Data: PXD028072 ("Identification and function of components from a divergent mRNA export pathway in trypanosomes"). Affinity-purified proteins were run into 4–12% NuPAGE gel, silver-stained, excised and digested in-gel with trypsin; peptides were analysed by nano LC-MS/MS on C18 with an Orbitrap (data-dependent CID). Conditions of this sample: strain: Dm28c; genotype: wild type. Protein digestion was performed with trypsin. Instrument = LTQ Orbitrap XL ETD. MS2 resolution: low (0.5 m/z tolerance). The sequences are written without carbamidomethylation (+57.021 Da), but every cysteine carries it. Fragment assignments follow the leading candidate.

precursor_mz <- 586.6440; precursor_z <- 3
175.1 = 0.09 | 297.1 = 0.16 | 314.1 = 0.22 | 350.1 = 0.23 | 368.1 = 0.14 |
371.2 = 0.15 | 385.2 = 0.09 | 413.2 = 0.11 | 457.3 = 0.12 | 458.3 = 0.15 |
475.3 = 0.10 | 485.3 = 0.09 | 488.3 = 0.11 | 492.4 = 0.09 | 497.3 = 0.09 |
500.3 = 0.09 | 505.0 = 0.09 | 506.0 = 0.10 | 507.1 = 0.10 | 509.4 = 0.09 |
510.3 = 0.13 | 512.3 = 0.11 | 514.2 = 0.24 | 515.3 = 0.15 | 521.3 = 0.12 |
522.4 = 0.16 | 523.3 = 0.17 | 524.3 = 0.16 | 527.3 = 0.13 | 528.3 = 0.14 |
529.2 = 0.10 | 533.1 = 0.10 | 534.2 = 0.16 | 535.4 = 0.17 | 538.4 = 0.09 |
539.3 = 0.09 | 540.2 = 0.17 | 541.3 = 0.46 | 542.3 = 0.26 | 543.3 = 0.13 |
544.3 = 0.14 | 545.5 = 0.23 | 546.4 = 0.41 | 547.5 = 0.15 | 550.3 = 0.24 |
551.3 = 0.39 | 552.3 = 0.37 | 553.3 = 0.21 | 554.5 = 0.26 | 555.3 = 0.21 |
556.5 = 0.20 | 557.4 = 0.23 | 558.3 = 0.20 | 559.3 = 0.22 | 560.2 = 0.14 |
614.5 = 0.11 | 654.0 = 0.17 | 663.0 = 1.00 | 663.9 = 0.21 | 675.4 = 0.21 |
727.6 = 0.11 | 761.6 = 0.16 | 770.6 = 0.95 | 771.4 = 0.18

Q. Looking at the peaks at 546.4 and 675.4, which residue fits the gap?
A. The residue matching the gap of 129.0 is glutamate (E), residue mass 129.0.

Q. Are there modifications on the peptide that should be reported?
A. Modifications to report: none.

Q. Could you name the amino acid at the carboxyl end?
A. Residue: lysine (K).

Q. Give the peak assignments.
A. 475.3 = y5, 510.3 = y10^2, 546.4 = y6, 547.5 = y6 isotope, 614.5 = y12^2, 663.0 = y13^2, 675.4 = y7, 770.6 = y15^2

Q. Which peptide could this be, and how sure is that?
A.
1. AFSKPHASEKEAVASAK, 99%

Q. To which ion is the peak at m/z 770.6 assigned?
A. m/z 770.6 = y15^2; the last 15 residues (SKPHASEKEAVASAK), charge 2+.

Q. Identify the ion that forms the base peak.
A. Assignment for m/z 663.0: y13^2, i.e. the last 13 residues (PHASEKEAVASAK), charge 2+.

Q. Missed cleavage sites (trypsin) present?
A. Total missed: 1 (after K10).

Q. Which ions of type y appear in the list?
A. y5, y6, y7, y10, y12, y13 and y15.